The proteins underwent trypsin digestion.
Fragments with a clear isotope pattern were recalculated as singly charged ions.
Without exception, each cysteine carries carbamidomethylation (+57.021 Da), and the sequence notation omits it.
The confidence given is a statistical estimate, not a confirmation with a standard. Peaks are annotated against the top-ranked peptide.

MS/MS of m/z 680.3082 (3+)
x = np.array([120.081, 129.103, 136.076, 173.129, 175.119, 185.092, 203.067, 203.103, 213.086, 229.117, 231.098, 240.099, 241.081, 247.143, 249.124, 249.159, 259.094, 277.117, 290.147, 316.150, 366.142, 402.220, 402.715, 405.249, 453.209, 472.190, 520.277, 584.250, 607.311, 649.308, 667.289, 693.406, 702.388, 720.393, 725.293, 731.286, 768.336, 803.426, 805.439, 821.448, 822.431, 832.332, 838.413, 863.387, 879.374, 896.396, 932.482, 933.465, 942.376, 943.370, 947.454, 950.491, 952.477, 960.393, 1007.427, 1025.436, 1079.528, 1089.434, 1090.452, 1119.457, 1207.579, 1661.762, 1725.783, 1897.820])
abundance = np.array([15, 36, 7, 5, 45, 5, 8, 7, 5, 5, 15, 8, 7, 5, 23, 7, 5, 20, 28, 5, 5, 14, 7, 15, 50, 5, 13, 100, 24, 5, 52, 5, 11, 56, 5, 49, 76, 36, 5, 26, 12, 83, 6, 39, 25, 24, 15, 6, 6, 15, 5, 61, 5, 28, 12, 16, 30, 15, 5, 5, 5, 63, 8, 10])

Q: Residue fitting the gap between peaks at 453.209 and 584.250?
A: The peaks are 131.041 apart, matching methionine (M) with residue mass 131.040.

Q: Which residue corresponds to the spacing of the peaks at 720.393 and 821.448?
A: The spacing comes out at 101.055. That corresponds to threonine (T), residue mass 101.048.

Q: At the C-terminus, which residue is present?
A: The residue is arginine (R).

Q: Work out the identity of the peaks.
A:
* 175.119 = y1
* 290.147 = y2
* 453.209 = y3
* 584.250 = y4
* 731.286 = y5
* 366.142 = y5^2+
* 832.332 = y6
* 960.393 = y7
* 1089.434 = y8
* 405.249 = b3
* 520.277 = b4
* 607.311 = b5
* 720.393 = b6
* 821.448 = b7
* 950.491 = b8
* 1079.528 = b9
* 1207.579 = b10
* 667.289 = y5-CH4SO
* 768.336 = y6-CH4SO
* 896.396 = y7-CH4SO
* 942.376 = y7-H2O
* 943.370 = y7-NH3
* 472.190 = y7-NH3^2+
* 1025.436 = y8-CH4SO
* 702.388 = b6-H2O
* 803.426 = b7-H2O
* 402.220 = b7-H2O^2+
* 402.715 = b7-NH3^2+
* 932.482 = b8-H2O
* 933.465 = b8-NH3
* 203.067 = internal-DS
* 203.103 = internal-TE-CO
* 213.086 = internal-TE-H2O
* 229.117 = internal-LD
* 231.098 = internal-TE
* 241.081 = internal-EE-H2O
* 259.094 = internal-EE
* 316.150 = internal-LDS
* 136.076 = Imm-Y

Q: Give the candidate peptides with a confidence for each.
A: {"KYLDSLTEEQTM[+15.9949]MYDR": "high"}

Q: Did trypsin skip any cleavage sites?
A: 1, C-terminal to K1.